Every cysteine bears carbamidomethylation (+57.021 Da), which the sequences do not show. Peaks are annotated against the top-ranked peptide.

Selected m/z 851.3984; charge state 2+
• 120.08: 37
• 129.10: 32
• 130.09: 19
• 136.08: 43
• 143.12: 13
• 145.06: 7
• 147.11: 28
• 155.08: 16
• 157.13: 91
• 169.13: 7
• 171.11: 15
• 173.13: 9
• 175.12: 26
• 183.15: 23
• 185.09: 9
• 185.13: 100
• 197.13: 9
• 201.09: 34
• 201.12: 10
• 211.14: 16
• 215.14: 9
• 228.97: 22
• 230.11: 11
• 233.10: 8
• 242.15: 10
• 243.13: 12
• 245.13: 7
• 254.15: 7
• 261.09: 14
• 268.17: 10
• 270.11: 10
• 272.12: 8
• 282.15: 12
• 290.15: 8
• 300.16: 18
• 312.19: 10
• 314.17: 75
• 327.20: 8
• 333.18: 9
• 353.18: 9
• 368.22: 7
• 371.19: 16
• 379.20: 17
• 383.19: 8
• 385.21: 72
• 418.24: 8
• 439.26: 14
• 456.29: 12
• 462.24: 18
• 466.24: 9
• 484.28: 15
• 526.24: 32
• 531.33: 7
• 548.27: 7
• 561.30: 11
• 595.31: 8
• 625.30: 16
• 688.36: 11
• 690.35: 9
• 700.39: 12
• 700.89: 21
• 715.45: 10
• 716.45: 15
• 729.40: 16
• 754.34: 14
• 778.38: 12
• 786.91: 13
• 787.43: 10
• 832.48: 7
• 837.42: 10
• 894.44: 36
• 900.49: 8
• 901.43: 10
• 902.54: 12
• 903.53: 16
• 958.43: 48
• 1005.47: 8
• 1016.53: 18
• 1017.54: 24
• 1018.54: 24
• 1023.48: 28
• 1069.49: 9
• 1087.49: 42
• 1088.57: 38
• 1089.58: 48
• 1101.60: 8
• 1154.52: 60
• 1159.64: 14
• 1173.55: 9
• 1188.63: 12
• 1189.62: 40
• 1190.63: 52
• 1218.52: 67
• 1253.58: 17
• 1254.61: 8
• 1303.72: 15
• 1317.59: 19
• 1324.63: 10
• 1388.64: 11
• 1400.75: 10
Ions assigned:
147.11  y1+
379.20  y3+
526.24  y4+
625.30  y5+
754.34  y6+
958.43  y8+
1087.49  y9+
1218.52  y10+
1317.59  y11+
1388.64  y12+
185.13  b2+
314.17  b3+
385.21  b4+
484.28  b5+
129.10  y1-H2O+
130.09  y1-NH3+
462.24  y4-CH4SO+
561.30  y5-CH4SO+
690.35  y6-CH4SO+
837.42  y7-CH4SO+
894.44  y8-CH4SO+
1023.48  y9-CH4SO+
1069.49  y9-H2O+
1154.52  y10-CH4SO+
1324.63  y12-CH4SO+
157.13  a2+
282.15  internal EAV-H2O
300.16  internal EAV
120.08  imm. F
Possible identities:
1. ALEAVMEGFEVM(ox)TMK | very likely, 95%
Calculated monoisotopic mass: 1700.7824 Da | Bond coverage: 11 of 14 | Measured neutral mass: 1700.782 Da | Order not fixed by the main ion series: A1-L2, G8-F9, T13-M14

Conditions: Sample details: organism: Metallosphaera javensis; material: whole cells; treatment: none (host monoculture). Digestion was done with trypsin. Instrument: Orbitrap Exploris 480, HCD.